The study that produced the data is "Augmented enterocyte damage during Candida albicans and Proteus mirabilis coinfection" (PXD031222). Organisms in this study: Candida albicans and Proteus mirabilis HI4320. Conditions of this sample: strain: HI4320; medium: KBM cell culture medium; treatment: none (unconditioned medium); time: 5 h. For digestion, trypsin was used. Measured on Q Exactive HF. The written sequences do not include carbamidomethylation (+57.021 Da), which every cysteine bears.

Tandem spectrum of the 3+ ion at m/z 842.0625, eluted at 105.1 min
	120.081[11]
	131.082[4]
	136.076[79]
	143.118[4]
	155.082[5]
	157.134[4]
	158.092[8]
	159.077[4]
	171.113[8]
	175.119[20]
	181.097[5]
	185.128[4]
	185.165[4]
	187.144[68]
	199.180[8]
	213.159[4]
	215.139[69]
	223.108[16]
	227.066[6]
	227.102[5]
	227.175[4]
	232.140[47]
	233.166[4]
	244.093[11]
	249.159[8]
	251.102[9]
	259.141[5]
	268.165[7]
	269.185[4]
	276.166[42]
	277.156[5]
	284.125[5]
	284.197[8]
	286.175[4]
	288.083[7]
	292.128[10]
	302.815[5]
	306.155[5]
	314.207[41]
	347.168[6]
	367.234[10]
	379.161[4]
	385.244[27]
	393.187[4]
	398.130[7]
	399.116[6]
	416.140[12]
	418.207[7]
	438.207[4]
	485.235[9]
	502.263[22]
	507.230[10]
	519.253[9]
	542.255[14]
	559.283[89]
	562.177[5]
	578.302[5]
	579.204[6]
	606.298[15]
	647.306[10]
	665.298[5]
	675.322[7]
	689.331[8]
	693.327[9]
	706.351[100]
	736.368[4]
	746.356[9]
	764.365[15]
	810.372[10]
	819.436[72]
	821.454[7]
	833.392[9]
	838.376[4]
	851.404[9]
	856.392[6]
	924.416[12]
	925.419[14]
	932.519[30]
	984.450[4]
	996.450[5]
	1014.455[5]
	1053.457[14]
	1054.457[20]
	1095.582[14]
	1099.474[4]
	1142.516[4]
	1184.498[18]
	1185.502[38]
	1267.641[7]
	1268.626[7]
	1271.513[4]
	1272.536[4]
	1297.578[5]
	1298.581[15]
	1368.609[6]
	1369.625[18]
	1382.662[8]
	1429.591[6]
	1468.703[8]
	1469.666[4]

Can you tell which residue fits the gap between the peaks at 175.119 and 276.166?
The distance between the peaks is 101.047, which fits the residue mass of threonine (T), 101.048.

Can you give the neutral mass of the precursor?
2523.166 Da; that is (m/z − 1.00728) times 3.

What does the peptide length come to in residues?
Number of residues: 23.

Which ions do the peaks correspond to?
- y6, 706.351
- y5, 559.283
- immonium Y, 136.076
- y7, 819.436
- y2, 276.166
- y8, 932.519
- y4, 502.263
- y1, 175.119
- int. SY-CO, 223.108
- int. PAHSNV, 606.298
- b8, 764.365
- y9, 1095.582
- y5-NH3, 542.255
- int. QDGD, 416.140
- int. QD, 244.093
- immonium F, 120.081
- int. YQ, 292.128
- int. PAHSN, 507.230
- b9, 851.404
- int. SY, 251.102
- b9-H2O, 833.392
- y4-NH3, 485.235
- b8-H2O, 746.356
- y6-NH3, 689.331
- int. LL-CO, 199.180
- y1-NH3, 158.092
- y12, 1382.662
- int. YL-CO, 249.159
- int. DGD, 288.083
- y11, 1267.641
- b14, 1429.591
- int. GPE, 284.125
- b10-H2O, 996.450
- int. PAH, 306.155
- b10, 1014.455
- int. YL, 277.156
- int. PE, 227.102
- int. GP, 155.082
- b7, 665.298
- y2-NH3, 259.141
- a2, 131.082
- a8, 736.368
- int. HSNV, 438.207
- int. PAHS, 393.187
- int. LL, 227.175
- b11, 1142.516
- b2, 159.077
- int. SYQ, 379.161

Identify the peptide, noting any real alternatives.
GTPAHSNVSYQDGDYLLFGPETR - 99%
Probable second peptide in the scan: TLVAIMENYQTADGR, charge 2, m/z 841.41; its peaks: b2 215.139, y2 232.140, b3 314.207, y3 347.168, b4 385.244, y4 418.207, y5 519.253, y6 647.306, y7 810.372, y8 924.416, y9 1053.457, y10 1184.498, y11 1297.578